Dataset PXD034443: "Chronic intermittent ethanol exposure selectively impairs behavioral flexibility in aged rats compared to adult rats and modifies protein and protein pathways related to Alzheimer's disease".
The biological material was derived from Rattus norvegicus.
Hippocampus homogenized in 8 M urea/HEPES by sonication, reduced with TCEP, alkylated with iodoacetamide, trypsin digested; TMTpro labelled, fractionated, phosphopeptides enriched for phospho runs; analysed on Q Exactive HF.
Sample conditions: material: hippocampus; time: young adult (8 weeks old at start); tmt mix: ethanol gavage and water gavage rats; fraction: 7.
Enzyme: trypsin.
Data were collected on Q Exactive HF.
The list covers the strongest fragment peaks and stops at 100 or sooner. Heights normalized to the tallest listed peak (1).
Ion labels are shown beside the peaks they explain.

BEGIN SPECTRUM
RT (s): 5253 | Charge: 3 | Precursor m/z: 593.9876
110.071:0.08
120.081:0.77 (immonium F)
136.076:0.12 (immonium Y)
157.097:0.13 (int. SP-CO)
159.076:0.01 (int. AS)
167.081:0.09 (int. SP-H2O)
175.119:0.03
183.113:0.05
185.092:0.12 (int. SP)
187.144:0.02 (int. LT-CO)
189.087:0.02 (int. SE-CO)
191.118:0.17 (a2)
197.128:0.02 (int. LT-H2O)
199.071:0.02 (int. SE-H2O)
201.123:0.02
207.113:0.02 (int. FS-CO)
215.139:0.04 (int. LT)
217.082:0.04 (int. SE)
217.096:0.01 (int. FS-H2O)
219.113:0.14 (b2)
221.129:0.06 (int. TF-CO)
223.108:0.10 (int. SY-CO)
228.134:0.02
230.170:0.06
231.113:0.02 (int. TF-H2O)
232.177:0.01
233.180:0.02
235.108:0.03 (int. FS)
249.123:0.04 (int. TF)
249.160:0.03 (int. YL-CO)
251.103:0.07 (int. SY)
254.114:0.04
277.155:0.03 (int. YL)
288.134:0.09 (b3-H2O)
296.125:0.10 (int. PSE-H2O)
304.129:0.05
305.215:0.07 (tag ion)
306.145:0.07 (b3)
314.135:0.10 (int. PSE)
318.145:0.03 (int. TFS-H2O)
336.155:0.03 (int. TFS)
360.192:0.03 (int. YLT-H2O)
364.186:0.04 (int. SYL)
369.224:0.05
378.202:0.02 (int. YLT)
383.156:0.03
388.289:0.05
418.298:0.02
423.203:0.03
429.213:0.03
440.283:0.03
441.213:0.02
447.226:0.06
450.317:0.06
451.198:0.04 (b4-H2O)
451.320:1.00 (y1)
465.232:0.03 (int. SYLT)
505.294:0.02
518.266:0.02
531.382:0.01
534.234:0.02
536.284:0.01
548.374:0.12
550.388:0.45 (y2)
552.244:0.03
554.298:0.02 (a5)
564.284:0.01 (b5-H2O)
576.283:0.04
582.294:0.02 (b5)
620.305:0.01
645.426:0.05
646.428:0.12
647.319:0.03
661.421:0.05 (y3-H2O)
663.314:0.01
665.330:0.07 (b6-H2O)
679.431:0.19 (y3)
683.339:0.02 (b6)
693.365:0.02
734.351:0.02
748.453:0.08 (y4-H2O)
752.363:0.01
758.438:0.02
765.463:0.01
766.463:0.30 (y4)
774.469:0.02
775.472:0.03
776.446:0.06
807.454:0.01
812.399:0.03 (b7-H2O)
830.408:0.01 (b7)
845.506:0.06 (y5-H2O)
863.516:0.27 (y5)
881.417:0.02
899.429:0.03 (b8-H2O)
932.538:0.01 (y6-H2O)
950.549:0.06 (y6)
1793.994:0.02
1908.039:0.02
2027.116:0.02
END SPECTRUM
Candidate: FASYLTFSPSEVK[+304.2071], probability 99%
Modified residues: a TMTpro tag on K13
Elemental formula: C78[13C]7H127N15[15N]2O24
Theoretical neutral mass: 1778.9415 Da
Precursor error: -0.3 ppm
Share of listed intensity explained: 78%
Bonds covered: 10 of 12
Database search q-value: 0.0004
Source protein: Delta-1-pyrroline-5-carboxylate synthase (Aldh18a1, A0A8I6AAN3)
Residues: 650-662
Species: Rattus norvegicus
Order not shown by the fragments: F1-A2, Y4-L5